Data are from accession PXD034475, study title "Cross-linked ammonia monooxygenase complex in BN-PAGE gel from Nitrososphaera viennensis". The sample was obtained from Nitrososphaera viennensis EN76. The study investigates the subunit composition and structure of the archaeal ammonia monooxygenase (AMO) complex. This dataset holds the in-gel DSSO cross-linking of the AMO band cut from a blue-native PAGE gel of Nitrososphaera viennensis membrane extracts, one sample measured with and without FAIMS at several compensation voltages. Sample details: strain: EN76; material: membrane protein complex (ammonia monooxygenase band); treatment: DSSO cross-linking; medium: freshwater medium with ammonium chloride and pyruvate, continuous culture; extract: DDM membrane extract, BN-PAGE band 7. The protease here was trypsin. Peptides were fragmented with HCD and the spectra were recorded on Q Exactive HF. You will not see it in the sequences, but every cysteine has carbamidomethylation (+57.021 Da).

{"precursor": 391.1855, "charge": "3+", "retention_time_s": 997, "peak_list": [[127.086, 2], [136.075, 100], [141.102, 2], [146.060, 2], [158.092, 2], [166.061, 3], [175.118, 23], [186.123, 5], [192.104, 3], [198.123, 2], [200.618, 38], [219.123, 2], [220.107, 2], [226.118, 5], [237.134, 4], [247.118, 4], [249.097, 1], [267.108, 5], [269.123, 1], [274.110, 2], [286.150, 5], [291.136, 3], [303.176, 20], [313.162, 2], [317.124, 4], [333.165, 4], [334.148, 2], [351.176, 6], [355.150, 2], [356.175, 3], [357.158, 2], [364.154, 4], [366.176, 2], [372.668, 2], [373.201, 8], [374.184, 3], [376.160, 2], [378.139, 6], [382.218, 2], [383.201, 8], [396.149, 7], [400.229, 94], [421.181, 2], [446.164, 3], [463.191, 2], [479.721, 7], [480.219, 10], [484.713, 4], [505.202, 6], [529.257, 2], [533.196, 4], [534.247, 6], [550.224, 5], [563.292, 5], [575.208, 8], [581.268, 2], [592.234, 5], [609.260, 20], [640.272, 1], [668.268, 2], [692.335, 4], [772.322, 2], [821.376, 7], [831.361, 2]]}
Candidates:
1) NVHEEYPQR (99%)
Elemental formula: C50H74N16O17 | Intensity explained: 81% | Backbone bonds with an ion: 8 of 8 | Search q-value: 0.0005 | Protein match: phenylalanine--tRNA ligase (pheT, A0A060HFR5) | Protein positions: 435-443 | Organism: Nitrososphaera viennensis | Neutral mass: 1170.535 Da | Residues whose order the peaks leave open: none
Fragment ions:
mz,ion
136.075,imm. Y
158.092,y1-NH3
175.118,y1
186.123,a2
192.104,y3-NH3++
198.123,internal PQ-CO
200.618,y3++
226.118,internal PQ
237.134,internal VH
249.097,internal HE-H2O
267.108,internal HE
286.150,y2-NH3
303.176,y2
333.165,b3-H2O
334.148,b3-NH3
351.176,b3
366.176,internal VHE
378.139,internal HEE-H2O
382.218,y3-H2O
383.201,y3-NH3
396.149,internal HEE
400.229,y3
463.191,b4-NH3
479.721,y7++
480.219,b4
529.257,y8++
563.292,y4
581.268,a5
592.234,b5-NH3
609.260,b5
692.335,y5
772.322,b6
821.376,y6